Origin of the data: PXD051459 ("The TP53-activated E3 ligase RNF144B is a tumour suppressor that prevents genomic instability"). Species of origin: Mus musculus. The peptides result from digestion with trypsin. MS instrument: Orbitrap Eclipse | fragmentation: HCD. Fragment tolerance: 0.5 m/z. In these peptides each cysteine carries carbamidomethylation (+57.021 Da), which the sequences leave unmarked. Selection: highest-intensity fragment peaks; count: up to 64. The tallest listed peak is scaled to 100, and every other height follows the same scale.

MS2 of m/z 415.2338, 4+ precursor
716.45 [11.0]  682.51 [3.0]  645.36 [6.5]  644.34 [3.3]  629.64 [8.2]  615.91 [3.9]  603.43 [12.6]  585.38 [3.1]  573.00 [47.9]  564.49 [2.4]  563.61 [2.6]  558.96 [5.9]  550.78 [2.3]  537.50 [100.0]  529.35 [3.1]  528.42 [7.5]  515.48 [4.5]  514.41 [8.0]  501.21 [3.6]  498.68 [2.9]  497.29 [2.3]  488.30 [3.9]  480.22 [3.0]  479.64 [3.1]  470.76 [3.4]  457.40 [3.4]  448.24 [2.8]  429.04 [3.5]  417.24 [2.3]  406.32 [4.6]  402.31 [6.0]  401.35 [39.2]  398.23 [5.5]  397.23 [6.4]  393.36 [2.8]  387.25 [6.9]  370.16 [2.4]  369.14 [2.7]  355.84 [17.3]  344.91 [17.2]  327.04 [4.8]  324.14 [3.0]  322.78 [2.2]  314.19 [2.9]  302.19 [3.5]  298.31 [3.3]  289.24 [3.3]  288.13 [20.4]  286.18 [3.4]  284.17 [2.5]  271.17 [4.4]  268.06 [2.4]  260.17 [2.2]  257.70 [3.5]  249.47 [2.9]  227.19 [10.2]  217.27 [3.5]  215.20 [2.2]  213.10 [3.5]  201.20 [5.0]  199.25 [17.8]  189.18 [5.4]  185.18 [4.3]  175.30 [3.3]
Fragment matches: 175.30: y1 | 288.13: y2 | 401.35: y3 | 514.41: y4 | 585.38: y5 | 355.84: b6(2+) | 537.50: b9(2+) | 573.00: b10(2+) | 629.64: b11(2+) | 402.31: y3+i
Possible sequences:
1) RGQRPDFTDAIILR (prob. 99%)
Theoretical neutral mass: 1656.9060 Da | Precursor mass error: +0.1 ppm | Matched intensity: 51% | Backbone bonds with an ion: 6 of 13 | Source protein: Developmentally-regulated GTP-binding protein 2 (Drg2, Q9QXB9) | Protein positions: 297-310 | Species: Mus musculus